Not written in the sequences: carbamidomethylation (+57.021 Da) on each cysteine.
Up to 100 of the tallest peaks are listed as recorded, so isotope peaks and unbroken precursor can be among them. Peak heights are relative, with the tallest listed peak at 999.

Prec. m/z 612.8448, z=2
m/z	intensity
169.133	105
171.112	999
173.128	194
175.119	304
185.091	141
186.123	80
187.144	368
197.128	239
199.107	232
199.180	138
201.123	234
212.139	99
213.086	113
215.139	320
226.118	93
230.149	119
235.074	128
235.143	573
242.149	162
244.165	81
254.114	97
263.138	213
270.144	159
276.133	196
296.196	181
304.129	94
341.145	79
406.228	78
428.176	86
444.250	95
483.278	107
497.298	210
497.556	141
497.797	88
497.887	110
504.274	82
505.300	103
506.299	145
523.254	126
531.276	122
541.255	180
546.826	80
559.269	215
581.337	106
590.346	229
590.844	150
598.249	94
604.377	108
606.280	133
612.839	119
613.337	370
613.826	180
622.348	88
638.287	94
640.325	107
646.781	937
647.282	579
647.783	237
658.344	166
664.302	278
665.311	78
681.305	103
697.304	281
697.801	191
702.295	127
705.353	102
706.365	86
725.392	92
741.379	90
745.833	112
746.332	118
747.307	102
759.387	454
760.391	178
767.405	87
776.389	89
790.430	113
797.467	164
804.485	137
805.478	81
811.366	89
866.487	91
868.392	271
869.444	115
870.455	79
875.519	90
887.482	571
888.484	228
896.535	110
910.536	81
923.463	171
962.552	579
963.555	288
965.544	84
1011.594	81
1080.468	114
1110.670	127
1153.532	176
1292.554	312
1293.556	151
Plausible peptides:
* VYSASLVVASTK: 90%
Modified residues: none
Formula: C55H93N13O18
Calculated mass: 1223.6762 Da
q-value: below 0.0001
Measured neutral mass: 1223.675 Da
Residues the ladder does not order: V1-Y2, S5-L6, A9-K12
Annotation: 230.149: y_2-H2O, 235.143: a_2, 263.138: b_2, 406.228: y_4, 505.300: y_5, 604.377: y_6, 804.485: y_8, 875.519: y_9, 962.552: y_10, 963.555: y_10 M+1

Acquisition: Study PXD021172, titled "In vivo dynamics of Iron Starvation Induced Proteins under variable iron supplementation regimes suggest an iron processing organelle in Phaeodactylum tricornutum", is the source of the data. The analysed material came from Phaeodactylum tricornutum. The digestion used trypsin. Spectra from Q Exactive Plus.